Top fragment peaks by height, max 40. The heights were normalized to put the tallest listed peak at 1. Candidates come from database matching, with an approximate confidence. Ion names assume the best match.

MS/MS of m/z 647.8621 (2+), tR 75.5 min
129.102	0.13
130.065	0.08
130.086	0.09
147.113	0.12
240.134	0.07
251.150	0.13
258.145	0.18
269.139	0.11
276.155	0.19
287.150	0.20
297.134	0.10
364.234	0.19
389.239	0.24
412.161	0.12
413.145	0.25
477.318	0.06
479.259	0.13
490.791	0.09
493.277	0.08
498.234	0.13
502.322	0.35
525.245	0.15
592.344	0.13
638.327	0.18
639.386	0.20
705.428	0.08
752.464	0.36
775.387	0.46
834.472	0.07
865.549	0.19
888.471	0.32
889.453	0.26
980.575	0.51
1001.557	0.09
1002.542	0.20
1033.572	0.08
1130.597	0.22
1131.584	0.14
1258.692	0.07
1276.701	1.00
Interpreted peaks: 147.11 y1 | 276.16 y2 | 389.24 y3 | 502.32 y4 | 639.39 y5 | 752.46 y6 | 865.55 y7 | 980.58 y8 | 490.79 y8²⁺ | 129.10 y1-H2O | 130.09 y1-NH3 | 258.15 y2-H2O | 297.13 b2-H2O | 412.16 b3-H2O | 413.15 b3-NH3 | 525.25 b4-H2O | 638.33 b5-H2O | 775.39 b6-H2O | 888.47 b7-H2O | 889.45 b7-NH3 | 1001.56 b8-H2O | 1002.54 b8-NH3 | 1130.60 b9-H2O | 1131.58 b9-NH3 | 287.15 a2 | 251.15 int LH | 364.23 int LLH | 477.32 int LLHL | 479.26 int DLLH | 493.28 int HLLE
Possible identities:
1) QWDLLHLLEK (99%)
Modified residues: none | Calculated monoisotopic mass: 1293.7081 Da | Mass error: +1.2 ppm | Explained intensity: 77% | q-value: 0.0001 | Organism: Staphylococcus aureus | Residues whose order the peaks leave open: Q1-W2

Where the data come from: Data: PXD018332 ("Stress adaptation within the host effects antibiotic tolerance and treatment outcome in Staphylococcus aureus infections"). The sample analysed here came from Staphylococcus aureus. Recorded for this sample: extract: insoluble protein fraction, trypsin digest. For digestion, trypsin was used. What were the spectra measured on? Q Exactive.